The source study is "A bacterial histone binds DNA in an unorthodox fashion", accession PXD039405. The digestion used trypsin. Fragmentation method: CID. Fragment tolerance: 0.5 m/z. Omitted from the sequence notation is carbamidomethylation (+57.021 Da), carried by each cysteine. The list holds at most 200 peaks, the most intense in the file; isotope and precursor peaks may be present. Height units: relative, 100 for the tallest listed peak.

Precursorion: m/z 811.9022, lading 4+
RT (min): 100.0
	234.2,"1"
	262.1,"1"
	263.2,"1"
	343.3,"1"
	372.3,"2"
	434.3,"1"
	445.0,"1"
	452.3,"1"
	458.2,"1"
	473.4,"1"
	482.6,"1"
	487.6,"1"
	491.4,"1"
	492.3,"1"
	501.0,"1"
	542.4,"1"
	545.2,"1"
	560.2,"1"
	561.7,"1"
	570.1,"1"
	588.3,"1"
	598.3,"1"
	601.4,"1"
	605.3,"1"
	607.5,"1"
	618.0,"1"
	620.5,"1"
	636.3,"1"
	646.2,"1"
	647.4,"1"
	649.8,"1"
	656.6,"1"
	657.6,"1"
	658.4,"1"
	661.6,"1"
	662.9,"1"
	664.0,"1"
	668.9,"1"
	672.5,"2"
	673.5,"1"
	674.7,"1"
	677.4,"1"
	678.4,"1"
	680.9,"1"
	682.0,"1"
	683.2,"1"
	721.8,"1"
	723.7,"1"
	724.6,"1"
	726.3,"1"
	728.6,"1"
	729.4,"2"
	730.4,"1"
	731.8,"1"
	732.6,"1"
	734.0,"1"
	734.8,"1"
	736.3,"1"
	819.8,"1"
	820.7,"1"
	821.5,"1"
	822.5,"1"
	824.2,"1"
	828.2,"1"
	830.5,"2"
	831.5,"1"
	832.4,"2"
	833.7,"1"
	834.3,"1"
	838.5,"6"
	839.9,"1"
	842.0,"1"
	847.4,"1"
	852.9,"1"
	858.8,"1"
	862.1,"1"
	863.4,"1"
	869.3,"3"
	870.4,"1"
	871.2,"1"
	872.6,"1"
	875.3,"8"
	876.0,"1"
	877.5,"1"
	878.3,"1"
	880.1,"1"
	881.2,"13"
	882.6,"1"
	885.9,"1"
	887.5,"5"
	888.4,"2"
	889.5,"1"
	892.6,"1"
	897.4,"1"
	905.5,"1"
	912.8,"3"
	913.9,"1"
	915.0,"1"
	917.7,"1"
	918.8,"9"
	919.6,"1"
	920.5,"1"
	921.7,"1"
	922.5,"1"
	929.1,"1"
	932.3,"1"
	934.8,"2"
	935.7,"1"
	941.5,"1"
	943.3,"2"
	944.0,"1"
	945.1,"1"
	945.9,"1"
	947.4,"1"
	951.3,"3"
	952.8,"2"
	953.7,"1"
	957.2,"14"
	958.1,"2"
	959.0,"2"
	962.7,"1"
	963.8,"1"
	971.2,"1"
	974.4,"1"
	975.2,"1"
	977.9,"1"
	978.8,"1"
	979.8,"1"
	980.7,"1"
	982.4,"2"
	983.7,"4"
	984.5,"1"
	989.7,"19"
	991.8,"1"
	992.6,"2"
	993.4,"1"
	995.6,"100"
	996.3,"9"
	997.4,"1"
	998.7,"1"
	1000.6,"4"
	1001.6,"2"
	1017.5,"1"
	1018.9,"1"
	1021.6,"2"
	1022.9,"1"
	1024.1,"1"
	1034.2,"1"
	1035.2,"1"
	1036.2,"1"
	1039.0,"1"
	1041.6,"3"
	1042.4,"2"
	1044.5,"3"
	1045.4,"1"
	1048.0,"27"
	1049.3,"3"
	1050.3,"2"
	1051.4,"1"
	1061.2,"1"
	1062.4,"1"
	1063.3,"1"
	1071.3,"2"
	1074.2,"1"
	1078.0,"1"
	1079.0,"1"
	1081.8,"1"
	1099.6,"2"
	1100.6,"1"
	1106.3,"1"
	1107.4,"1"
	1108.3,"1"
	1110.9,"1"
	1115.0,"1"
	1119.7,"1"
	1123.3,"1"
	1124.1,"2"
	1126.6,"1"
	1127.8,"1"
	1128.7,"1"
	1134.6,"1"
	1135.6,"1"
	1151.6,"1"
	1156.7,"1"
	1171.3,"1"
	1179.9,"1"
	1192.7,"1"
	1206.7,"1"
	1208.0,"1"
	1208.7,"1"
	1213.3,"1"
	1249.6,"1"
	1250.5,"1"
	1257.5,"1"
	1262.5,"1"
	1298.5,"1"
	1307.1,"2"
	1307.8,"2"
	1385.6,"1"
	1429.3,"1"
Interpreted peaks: 672.5 [y6] | 729.4 [y7 +G] | 830.5 [y8 +T] | 887.5 [y9 +G] | 1000.6 [y10 +I] | 881.2 [y24+++] | 918.8 [y25+++ +I] | 957.2 [y26+++ +D] | 995.6 [y27+++ +D] | 1044.5 [y28+++ +F] | 1041.6 [y19-H2O++] | 673.5 [y6 13C] | 730.4 [y7 13C] | 831.5 [y8 13C] | 888.4 [y9 13C] | 1001.6 [y10 13C]
Best match: NFDDIQSIVIHTSHHTHYVIGTGANDPQK
Assignment confidence: near certain
Modifications: none
Elemental formula: C142H214N42O46
Explained intensity: 44%
Cleavages seen: 10 of 28